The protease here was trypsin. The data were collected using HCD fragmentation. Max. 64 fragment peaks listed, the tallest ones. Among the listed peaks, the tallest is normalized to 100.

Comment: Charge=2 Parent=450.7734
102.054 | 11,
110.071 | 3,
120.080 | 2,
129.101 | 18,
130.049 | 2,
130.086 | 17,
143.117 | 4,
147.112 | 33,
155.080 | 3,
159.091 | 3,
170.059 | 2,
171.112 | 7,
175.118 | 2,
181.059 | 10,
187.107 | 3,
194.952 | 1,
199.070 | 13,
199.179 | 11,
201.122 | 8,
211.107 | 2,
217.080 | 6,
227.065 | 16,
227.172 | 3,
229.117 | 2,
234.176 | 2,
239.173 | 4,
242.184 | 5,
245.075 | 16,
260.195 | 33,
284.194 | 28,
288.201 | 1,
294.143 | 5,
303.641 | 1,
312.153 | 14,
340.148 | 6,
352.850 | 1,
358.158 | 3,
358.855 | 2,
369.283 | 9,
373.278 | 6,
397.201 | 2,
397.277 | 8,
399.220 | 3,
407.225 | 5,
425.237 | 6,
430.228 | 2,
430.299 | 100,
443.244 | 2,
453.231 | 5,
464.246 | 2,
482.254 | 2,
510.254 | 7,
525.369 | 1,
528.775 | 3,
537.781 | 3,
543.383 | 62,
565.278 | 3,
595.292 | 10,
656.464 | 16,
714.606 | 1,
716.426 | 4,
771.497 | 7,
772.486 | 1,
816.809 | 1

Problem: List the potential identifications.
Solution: EDIIGLIK [secure, 99%]

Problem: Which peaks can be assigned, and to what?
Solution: {"y4": 430.299, "y5": 543.383, "y2": 260.195, "y1": 147.112, "int. IIG": 284.194, "y1-H2O": 129.101, "y1-NH3": 130.086, "y6": 656.464, "b2": 245.075, "b2-H2O": 227.065, "a1": 102.054, "int. II-CO": 199.179, "int. IIGL": 397.277, "int. DI-CO": 201.122, "b5-H2O": 510.254, "int. IG": 171.112, "y7": 771.497, "y3": 373.278, "a2": 217.080, "b3-H2O": 340.148, "b4-H2O": 453.231, "y2-H2O": 242.184, "int. IG-CO": 143.117, "b3": 358.158, "int. II": 227.172, "int. DIIG": 399.220, "int. DI": 229.117}

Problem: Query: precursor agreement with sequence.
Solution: A theoretical m/z of 450.7737 puts the error at -0.6 ppm.

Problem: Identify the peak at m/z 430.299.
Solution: mz=430.299; ion=y4; description=the last 4 residues (GLIK), charge 1+

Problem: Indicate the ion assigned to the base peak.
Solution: m/z 430.299 corresponds to y4, i.e. the last 4 residues (GLIK), charge 1+.

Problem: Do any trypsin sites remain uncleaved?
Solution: The peptide contains none.